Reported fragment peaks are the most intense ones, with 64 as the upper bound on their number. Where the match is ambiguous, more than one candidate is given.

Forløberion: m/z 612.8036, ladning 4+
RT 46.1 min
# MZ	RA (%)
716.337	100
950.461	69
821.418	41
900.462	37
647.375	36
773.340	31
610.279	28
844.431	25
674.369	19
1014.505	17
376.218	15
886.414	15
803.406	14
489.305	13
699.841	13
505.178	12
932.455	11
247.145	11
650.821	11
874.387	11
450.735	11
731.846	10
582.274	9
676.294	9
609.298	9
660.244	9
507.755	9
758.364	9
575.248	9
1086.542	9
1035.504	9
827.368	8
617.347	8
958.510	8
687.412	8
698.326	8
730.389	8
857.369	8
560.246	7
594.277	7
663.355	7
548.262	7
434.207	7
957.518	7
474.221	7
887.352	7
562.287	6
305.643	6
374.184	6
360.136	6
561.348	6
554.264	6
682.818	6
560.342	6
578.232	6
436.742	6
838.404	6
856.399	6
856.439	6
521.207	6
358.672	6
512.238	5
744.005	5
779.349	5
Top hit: IC[Propionamide]ANHYITPM[Oxidation]MELKPNAGSDR
P(correct): 0.70
Lower-ranked matches: IC[Propionamide]ANHYITPMM[Oxidation]ELKPNAGSDR, 0.20
Protein match: Ran-specific GTPase-activating protein (RANBP1, P43487)
Location: 98-118
Organism: Homo sapiens
Observed mass: 2447.185 Da
Peak identities (first sequence): 305.643 b5++; 358.672 y7++; 360.136 int. C[Propionamide]AN; 434.207 y4; 505.178 int. PM[Oxidation]ME; 609.298 y11++; 610.279 b5; 650.821 y12-CH4SO++; 682.818 y12++; 698.326 y7-H2O; 716.337 y7; 773.340 b6; 838.404 y15++; 844.431 y8; 886.414 b7; 957.518 y9; 1086.542 y10

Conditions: Origin (species): Homo sapiens. Recorded for this sample: material: cerebral cortex; clinical group: Alzheimer disease; extract: sarkosyl-insoluble fraction. Protein digestion was performed with trypsin. Mass spectrometer used: timsTOF Pro.